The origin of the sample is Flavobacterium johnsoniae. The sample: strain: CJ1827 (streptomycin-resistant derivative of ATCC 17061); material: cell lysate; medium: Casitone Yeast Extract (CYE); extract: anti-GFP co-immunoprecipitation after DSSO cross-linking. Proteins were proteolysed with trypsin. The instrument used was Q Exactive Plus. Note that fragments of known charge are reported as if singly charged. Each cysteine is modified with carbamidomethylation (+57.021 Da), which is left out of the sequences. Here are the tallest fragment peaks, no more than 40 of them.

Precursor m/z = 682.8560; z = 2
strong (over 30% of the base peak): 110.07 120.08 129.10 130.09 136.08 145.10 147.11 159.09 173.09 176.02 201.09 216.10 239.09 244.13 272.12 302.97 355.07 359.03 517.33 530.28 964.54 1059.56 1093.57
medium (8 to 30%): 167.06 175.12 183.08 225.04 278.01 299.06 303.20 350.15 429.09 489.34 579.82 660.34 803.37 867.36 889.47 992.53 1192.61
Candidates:
1. (fo)-TAAENDFVTLKK | 55%
2. TAAENDFVTLK(fo)K | 30%
3. T(fo)AAENDFVTLKK | 5%
The fragments leave the site open.
Source protein: Keratin, type II cytoskeletal 2 epidermal (KRT2, P35908); Protein positions: 276-287; Taxon: Homo sapiens
Matched peaks, assuming the first:
| m/z | ion |
|---|---|
| 120.08 | Imm-F |
| 129.10 | y1-H2O |
| 130.09 | y1-NH3 |
| 147.11 | y1 |
| 173.09 | a2 |
| 183.08 | b2-H2O |
| 201.09 | b2 |
| 244.13 | a3 |
| 272.12 | b3 |
| 489.34 | y4 |
| 964.54 | y8 |
| 1093.57 | y9 |